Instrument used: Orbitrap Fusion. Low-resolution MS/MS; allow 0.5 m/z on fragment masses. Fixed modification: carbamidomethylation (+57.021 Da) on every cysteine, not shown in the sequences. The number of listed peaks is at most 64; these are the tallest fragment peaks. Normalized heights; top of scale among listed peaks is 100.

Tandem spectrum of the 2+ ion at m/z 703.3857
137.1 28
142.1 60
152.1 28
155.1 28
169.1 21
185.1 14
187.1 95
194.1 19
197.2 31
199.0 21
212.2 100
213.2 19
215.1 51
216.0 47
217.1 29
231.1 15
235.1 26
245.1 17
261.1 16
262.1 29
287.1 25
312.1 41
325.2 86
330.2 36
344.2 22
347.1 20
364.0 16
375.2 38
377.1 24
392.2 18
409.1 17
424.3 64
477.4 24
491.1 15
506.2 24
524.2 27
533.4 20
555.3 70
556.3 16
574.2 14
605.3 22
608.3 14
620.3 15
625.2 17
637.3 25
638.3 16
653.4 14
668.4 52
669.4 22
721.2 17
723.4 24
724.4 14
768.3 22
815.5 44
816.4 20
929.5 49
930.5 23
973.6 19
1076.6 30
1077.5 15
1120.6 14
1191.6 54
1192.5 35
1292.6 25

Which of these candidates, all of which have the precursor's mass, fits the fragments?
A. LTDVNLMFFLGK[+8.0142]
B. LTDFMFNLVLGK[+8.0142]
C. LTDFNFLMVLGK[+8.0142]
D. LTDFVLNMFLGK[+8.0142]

The peptide is LTDFNFLMVLGK[+8.0142] (C).

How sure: 99%
Assigned peaks: {"212.2": "y(2)", "187.1": "a(2)", "325.2": "y(3)", "555.3": "y(5)", "424.3": "y(4)", "1191.6": "y(10)", "668.4": "y(6)", "215.1": "b(2)", "929.5": "y(8)", "815.5": "y(7)", "312.1": "b(3)-H2O", "330.2": "b(3)", "1192.5": "y(10) isotope", "197.2": "b(2)-H2O", "1076.6": "y(9)", "137.1": "y(1)-H2O", "155.1": "y(1)", "1292.6": "y(11)", "930.5": "y(8) isotope", "669.4": "y(6) isotope", "816.4": "y(7) isotope", "194.1": "y(2)-H2O", "721.2": "b(6)-NH3", "556.3": "y(5) isotope", "1077.5": "y(9) isotope", "574.2": "b(5)-NH3"}